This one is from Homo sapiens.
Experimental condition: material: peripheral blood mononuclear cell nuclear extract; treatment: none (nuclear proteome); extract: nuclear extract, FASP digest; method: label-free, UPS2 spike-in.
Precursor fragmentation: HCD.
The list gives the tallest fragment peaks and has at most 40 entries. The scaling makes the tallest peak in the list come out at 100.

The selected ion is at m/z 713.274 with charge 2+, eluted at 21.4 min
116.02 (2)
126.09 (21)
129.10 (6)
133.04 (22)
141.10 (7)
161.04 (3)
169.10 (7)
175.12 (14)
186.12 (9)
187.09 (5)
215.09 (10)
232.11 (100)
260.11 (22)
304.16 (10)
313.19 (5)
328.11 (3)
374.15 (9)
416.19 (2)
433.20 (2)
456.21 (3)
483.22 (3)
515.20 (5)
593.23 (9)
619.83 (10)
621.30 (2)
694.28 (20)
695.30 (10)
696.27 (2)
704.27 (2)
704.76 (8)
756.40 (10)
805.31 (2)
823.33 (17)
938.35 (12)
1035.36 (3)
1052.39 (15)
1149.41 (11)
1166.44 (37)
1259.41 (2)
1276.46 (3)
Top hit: C[Carbamidomethyl]VNNDETC[Carbamidomethyl]EQ[Deamidated]R
Match probability: 0.99
Runners-up: none
Modified residues: carbamidomethylation on C1, carbamidomethylation on C8 and deamidation on Q10
Theoretical neutral mass: 1424.5296 Da
Explained intensity: 71%
Protein's organism: Homo sapiens
Measured neutral mass: 1424.533 Da
Stretches of unproven order: C1-V2
Matched peaks:
116.02 (2) (unassigned)
126.09 (21) (unassigned)
129.10 (6) (unassigned)
133.04 (22) (a1)
141.10 (7) (unassigned)
161.04 (3) (unassigned)
169.10 (7) (unassigned)
175.12 (14) (y1)
186.12 (9) (unassigned)
187.09 (5) (unassigned)
215.09 (10) (unassigned)
232.11 (100) (a2)
260.11 (22) (b2)
304.16 (10) (y2)
313.19 (5) (unassigned)
328.11 (3) (unassigned)
374.15 (9) (b3)
416.19 (2) (unassigned)
433.20 (2) (y3)
456.21 (3) (unassigned)
483.22 (3) (unassigned)
515.20 (5) (unassigned)
593.23 (9) (y4)
619.83 (10) (unassigned)
621.30 (2) (unassigned)
694.28 (20) (y5)
695.30 (10) (unassigned)
696.27 (2) (unassigned)
704.27 (2) (parent-H2O 2+)
704.76 (8) (parent-NH3 2+)
756.40 (10) (unassigned)
805.31 (2) (y6-H2O)
823.33 (17) (y6)
938.35 (12) (y7)
1035.36 (3) (y8-NH3)
1052.39 (15) (y8)
1149.41 (11) (y9-NH3)
1166.44 (37) (y9)
1259.41 (2) (unassigned)
1276.46 (3) (unassigned)